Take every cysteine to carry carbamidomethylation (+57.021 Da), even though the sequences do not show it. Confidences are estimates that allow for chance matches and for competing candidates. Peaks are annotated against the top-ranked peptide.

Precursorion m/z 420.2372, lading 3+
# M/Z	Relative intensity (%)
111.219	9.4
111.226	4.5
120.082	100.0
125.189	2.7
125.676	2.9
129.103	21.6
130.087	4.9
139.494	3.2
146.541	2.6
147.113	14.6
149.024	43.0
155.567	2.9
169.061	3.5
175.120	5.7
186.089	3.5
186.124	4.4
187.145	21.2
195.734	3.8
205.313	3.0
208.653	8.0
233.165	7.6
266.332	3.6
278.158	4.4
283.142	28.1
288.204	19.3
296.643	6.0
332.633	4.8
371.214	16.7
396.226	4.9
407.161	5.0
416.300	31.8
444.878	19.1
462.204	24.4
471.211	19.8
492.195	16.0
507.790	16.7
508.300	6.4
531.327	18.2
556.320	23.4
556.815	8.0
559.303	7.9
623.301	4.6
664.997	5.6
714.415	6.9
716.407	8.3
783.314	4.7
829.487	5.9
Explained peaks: 147.113 -> y1, 416.300 -> y3, 208.653 -> y3(2+), 531.327 -> y4, 716.407 -> y6, 829.487 -> y7, 507.790 -> y9(2+), 556.320 -> y10(2+), 371.214 -> y10(3+), 129.103 -> y1-18, 130.087 -> y1-17, 283.142 -> int PGQ, 396.226 -> int PGQL, 120.082 -> F immonium
Candidates:
  FPGQLNADLRK | strong
  FPNVNRN[Deamidated]KIR | very weak
Modified residues: none
Elemental formula: C56H91N17O16
Monoisotopic mass: 1257.6830 Da
Mass error: +5.4 ppm
Share of listed intensity explained: 51%
Backbone bonds with an ion: 7 of 10
Measured neutral mass: 1257.690 Da
Order not shown by the fragments: G3-Q4, N6-A7, L9-R10

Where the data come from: Sample origin: Homo sapiens. The peptides come from proteins digested with trypsin. Fragmentation was carried out by HCD.